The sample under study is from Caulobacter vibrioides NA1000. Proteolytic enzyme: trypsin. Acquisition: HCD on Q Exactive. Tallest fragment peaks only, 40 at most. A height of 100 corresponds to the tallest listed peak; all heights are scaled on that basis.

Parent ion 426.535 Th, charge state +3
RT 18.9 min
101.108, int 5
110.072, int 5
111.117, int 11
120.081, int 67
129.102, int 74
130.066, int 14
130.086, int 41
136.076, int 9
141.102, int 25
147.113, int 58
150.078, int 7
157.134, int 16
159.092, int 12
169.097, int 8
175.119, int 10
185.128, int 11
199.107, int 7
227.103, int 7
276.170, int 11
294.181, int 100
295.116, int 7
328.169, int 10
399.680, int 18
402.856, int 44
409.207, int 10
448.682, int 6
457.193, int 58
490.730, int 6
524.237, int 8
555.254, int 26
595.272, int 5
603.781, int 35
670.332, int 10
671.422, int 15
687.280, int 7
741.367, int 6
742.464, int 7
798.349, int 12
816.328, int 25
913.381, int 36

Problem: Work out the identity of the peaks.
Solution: {"147.11": "y(1) +K", "294.18": "y(2) +F", "409.21": "y(3) +D", "524.24": "y(4) +D", "490.73": "y(7)++ +RNW", "555.25": "y(8)++ +E", "603.78": "y(9)++ +P", "402.86": "y(9)+++", "169.10": "b(2) +AP", "129.10": "y(1)-H2O", "130.09": "y(1)-NH3", "276.17": "y(2)-H2O", "595.27": "y(9)-NH3++", "141.10": "a(2)", "199.11": "int PE-CO", "227.10": "int PE", "798.35": "int PERNWD", "101.11": "imm K", "120.08": "imm F", "159.09": "imm W"}

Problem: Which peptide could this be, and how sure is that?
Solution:
  APERNWDDFK (very strong, 99%)